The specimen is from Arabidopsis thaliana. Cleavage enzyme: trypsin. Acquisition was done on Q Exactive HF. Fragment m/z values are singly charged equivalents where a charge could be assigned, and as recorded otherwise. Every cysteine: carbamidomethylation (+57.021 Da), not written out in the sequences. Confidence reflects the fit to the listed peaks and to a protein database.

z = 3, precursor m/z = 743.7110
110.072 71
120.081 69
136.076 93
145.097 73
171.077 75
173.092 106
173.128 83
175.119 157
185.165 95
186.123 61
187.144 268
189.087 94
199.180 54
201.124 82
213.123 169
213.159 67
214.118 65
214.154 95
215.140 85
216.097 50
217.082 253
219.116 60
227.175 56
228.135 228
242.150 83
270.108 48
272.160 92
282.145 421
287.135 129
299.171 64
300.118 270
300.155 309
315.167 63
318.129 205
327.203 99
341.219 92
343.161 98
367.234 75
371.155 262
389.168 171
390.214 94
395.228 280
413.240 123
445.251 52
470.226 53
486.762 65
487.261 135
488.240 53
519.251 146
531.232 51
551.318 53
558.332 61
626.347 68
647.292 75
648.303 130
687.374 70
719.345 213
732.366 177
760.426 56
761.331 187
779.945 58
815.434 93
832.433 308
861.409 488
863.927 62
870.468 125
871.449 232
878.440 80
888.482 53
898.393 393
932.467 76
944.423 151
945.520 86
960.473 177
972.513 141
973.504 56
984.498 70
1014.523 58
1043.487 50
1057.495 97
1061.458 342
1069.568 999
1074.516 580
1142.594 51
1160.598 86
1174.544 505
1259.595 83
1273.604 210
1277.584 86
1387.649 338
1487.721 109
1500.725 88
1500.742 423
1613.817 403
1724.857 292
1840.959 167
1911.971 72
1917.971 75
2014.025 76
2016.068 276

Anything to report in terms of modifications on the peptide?
No.

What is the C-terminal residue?
The residue is arginine (R).

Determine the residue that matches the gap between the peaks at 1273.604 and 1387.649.
Delta = 114.045; match: asparagine (N) (residue mass 114.043).

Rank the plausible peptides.
TDTAVQILNVLYHNCPSQR
Chance of being right: 99%

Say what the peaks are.
immonium H 110.072, immonium Y 136.076, y1 175.119, a2 189.087, b2 217.082, int TAV 272.160, int AVQ 299.171, b3-H2O 300.118, b3 318.129, int LNV 327.203, int VQI 341.219, b4-H2O 371.155, b4 389.168, y3 390.214, b5-H2O 470.226, y4 487.261, b5 488.240, y8++ 531.232, y5 647.292, y6 761.331, y14++ 871.449, y7 898.393, y8 1061.458, y9 1174.544, y10 1273.604, y11 1387.649, y12 1500.742, y13 1613.817, b15-H2O 1724.857, y15 1840.959, y16 1911.971

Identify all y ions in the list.
y1, y3, y4, y5, y6, y7, y8, y9, y10, y11, y12, y13, y14, y15 and y16.

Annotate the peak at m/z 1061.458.
The signal at m/z 1061.458 is annotated y8: the last 8 residues (YHNCPSQR), charge 1+.

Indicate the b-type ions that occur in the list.
b2, b3, b4 and b5.

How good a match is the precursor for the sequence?
Calc. m/z 743.7075, error +4.6 ppm.